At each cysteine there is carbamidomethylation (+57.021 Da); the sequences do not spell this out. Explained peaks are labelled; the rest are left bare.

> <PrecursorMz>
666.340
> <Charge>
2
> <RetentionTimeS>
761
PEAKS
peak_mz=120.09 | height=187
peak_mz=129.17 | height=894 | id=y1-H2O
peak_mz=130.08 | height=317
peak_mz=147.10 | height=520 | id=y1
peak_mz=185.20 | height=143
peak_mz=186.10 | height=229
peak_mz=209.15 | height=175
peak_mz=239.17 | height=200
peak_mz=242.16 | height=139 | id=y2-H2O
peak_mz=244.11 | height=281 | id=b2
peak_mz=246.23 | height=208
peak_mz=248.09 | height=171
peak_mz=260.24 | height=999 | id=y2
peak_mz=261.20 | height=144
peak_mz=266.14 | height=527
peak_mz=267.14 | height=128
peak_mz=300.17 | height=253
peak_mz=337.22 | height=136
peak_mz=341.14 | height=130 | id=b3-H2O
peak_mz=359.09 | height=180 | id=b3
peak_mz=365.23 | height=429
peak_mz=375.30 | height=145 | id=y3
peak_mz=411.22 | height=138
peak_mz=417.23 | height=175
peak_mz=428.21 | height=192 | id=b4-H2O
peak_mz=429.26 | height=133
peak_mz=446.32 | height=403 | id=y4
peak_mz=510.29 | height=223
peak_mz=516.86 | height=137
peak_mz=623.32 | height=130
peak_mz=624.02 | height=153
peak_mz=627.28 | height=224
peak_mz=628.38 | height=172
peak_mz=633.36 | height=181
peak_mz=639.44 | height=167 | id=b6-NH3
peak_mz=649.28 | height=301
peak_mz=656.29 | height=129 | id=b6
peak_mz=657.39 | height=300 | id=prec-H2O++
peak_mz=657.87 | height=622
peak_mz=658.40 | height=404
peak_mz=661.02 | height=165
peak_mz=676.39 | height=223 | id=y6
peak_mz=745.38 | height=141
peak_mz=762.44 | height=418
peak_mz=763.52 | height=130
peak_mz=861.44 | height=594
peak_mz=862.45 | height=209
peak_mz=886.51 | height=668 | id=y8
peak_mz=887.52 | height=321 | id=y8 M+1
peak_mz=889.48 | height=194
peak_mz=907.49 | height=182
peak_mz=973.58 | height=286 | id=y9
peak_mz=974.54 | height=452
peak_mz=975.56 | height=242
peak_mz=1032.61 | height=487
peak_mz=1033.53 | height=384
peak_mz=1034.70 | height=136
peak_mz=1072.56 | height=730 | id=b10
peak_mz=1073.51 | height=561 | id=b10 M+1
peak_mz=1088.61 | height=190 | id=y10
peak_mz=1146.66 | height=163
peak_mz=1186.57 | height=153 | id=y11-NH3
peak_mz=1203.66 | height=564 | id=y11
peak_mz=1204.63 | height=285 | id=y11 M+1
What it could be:
1) KDDSPITEADLK (prob. 0.99)
PTMs: none
Formula: C56H94N14O23
Calculated mass: 1330.6616 Da
Cleavages seen: 9 of 11
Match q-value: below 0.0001
Observed mass: 1330.665 Da

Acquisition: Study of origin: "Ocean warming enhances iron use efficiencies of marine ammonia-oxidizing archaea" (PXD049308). The sample analysed here came from Nitrosopumilus maritimus SCM1. Conditions of this sample: strain: SCM1; material: whole cells; medium: trace metal clean medium with 1 mM ammonia. Digestion: trypsin. Instrument = Orbitrap Fusion. The fragment scans are low resolution (about ±0.5 m/z).